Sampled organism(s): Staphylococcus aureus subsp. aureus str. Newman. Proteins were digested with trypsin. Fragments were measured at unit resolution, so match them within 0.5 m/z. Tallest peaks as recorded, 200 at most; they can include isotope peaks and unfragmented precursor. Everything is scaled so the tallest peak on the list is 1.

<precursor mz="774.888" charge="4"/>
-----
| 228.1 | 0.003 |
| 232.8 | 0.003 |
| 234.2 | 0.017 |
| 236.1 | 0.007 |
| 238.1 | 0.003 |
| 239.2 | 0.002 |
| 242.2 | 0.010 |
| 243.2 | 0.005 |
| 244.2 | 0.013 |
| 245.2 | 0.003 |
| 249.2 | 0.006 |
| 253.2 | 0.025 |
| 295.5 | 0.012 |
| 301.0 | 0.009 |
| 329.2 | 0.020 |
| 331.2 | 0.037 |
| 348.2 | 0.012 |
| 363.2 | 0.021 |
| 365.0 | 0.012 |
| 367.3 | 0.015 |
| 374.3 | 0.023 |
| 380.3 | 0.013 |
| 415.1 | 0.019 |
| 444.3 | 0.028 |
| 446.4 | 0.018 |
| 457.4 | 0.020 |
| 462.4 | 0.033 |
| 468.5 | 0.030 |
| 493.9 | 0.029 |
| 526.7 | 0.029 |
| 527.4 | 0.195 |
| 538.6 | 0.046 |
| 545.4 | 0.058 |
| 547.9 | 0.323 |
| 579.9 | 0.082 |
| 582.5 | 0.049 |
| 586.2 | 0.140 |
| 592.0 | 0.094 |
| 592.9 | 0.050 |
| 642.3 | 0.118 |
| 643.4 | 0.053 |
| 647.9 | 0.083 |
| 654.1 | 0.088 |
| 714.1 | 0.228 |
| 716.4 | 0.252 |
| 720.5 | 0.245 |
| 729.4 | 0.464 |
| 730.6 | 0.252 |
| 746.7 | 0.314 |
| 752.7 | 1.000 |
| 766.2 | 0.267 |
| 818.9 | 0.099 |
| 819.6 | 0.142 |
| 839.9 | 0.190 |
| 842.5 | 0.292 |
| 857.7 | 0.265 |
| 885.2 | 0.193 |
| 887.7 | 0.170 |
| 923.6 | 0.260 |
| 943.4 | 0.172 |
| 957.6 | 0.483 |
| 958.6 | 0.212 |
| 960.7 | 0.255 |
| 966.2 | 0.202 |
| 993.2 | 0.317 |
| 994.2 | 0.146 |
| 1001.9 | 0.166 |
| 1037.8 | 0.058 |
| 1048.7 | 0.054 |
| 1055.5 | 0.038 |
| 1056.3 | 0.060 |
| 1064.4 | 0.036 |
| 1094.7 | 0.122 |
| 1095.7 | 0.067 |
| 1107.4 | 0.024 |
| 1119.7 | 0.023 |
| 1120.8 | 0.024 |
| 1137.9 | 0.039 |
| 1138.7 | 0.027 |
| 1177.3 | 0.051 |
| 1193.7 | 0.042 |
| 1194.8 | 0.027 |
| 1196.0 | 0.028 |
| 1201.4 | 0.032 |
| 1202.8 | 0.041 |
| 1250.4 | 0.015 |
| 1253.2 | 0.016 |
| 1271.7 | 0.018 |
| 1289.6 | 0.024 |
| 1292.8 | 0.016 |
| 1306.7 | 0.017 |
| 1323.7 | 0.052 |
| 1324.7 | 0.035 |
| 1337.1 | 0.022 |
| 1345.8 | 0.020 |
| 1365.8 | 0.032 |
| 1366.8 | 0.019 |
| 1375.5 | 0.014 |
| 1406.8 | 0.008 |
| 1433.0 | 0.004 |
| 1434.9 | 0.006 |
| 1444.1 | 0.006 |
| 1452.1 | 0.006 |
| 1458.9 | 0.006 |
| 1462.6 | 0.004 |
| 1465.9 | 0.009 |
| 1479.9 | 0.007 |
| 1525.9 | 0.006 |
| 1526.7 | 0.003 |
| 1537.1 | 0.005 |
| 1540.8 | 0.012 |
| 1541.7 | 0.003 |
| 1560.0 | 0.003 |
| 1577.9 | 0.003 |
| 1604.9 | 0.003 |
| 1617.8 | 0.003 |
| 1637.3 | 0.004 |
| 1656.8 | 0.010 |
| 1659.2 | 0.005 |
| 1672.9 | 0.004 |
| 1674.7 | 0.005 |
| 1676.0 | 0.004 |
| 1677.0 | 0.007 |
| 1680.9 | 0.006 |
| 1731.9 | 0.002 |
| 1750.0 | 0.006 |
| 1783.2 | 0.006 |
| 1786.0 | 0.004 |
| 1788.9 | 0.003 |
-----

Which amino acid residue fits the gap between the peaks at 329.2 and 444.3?
gap=115.1; residue=aspartate (D); residue mass=115.0

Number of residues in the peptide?
Number of residues: 28.

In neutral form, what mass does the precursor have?
Subtract 1.00728 from the m/z and multiply the result by 4: 3095.523 Da.

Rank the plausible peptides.
SLQDK[Label:13C(6)15N(2)]LENSNGEHTAVATVHDISDTIQR[Label:13C(6)15N(4)] [99%]

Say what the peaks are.
329.2 -> b3, 444.3 -> b4, 527.4 -> y4, 547.9 -> y9++, 586.2 -> y16-H2O+++, 592.0 -> y16+++, 642.3 -> y5, 643.4 -> y5 iso1, 647.9 -> y11++, 714.1 -> b20+++, 729.4 -> y6, 730.6 -> y6 iso1, 746.7 -> b21-H2O+++, 752.7 -> b21+++, 818.9 -> y15++, 839.9 -> y23+++, 842.5 -> y7, 857.7 -> b16-H2O++ or b24+++, 885.2 -> y24+++ or b25-H2O+++, 887.7 -> y16++, 957.6 -> y8, 958.6 -> y8 iso1, 993.2 -> b19-H2O++, 1001.9 -> b19++, 1037.8 -> y19++, 1094.7 -> y9, 1095.7 -> y9 iso1, 1193.7 -> y10, 1194.8 -> y10 iso1, 1202.8 -> y22++, 1323.7 -> b12, 1324.7 -> b12 iso1, 1365.8 -> y12, 1366.8 -> y12 iso1

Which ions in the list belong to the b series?
b3, b4, b12, b19, b20 and b21.